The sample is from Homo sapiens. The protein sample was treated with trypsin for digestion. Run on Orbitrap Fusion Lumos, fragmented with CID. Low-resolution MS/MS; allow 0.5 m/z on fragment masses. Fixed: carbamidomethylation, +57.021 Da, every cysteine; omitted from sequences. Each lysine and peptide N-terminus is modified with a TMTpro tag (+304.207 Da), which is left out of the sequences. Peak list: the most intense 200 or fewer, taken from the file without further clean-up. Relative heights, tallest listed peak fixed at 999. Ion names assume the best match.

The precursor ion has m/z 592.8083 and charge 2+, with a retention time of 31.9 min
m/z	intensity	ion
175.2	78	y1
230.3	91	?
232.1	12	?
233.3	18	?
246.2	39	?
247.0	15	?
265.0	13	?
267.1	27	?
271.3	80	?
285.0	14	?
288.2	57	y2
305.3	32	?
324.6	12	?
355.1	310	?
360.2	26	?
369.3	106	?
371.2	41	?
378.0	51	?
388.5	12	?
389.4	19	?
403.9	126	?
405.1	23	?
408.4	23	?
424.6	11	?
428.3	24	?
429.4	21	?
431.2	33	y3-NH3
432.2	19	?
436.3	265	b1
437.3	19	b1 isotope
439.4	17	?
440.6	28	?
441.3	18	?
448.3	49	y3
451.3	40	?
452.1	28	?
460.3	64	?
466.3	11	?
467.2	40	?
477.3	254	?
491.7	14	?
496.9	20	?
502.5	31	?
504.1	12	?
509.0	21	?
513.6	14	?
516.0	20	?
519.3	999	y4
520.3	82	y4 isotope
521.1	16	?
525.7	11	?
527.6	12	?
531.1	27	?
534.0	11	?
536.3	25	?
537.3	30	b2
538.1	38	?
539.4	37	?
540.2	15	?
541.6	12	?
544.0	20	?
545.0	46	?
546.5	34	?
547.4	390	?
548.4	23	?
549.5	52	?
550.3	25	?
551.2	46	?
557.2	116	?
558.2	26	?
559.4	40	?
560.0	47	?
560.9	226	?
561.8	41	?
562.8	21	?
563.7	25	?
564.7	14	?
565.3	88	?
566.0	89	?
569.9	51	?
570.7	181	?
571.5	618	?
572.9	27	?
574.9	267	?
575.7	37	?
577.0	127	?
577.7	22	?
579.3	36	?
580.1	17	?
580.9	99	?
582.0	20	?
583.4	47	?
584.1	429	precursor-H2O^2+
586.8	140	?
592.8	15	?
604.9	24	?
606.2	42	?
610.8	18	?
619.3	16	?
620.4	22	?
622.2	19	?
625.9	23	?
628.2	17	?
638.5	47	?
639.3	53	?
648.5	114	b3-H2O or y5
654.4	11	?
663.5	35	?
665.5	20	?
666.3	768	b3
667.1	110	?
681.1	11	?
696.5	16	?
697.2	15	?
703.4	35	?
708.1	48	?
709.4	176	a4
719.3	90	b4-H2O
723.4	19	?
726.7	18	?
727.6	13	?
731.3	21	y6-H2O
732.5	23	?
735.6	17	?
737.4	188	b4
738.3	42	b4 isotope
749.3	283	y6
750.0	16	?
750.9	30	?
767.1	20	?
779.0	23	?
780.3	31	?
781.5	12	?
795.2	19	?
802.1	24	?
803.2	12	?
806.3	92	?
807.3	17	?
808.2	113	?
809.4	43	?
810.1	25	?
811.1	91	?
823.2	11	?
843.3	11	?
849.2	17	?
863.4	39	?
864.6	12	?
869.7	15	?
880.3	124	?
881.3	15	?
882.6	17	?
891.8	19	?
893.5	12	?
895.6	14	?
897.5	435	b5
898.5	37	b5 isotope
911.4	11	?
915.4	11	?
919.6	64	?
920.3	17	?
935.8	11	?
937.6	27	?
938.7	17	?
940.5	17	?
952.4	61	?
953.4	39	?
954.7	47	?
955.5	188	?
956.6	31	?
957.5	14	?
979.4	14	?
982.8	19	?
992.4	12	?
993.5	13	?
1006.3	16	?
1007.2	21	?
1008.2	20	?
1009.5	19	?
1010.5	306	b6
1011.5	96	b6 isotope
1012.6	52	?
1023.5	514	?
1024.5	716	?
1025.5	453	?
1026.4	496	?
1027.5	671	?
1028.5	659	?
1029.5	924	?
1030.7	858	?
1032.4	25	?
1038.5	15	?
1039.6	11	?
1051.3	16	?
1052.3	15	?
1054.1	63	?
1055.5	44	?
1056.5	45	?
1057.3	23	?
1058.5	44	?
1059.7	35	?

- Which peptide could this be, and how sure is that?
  {"MTEACIR": "99%"}

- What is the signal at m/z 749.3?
  m/z 749.3 corresponds to y6, i.e. the last 6 residues (TEACIR), charge 1+.

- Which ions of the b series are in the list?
  b1, b2, b3, b4, b5 and b6.

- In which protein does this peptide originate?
  Nuclear factor NF-kappa-B p105 subunit (NFKB1, P19838), residues 157 to 163.